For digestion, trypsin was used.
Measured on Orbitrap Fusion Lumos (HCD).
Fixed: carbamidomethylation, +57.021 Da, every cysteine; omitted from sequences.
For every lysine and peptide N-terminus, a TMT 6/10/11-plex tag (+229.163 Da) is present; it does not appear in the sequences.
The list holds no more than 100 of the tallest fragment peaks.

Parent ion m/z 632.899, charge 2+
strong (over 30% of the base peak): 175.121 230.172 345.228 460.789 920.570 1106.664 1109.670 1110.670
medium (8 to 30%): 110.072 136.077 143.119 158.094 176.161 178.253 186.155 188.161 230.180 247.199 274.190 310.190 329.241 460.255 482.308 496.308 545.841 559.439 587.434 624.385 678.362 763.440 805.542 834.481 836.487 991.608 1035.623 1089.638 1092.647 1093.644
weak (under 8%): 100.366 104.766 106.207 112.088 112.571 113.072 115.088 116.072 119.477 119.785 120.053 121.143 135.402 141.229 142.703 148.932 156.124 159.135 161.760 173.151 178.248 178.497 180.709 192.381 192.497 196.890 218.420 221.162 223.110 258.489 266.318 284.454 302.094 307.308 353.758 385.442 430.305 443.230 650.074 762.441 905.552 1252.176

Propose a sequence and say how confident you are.
KFADAVR (95%)

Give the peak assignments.
y1	175.121
y2	274.190
y3	345.228
y4	460.255
y6	678.362
b1	587.434
b3	805.542
b4	920.570
b4^2	460.789
b5	991.608
b5^2	496.308
b6^2	545.841
y1-NH3	158.094
y4-NH3	443.230
a1	559.439
precursor-NH3^2	624.385
immonium R-NH3	112.088
whole tag	230.172

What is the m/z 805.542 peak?
Ion b3 is the peak at m/z 805.542: the first 3 residues (KFA), charge 1+.

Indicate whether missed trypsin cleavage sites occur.
Missed cleavages: 1; C-terminal to K1.

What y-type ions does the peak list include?
y1, y2, y3, y4 and y6.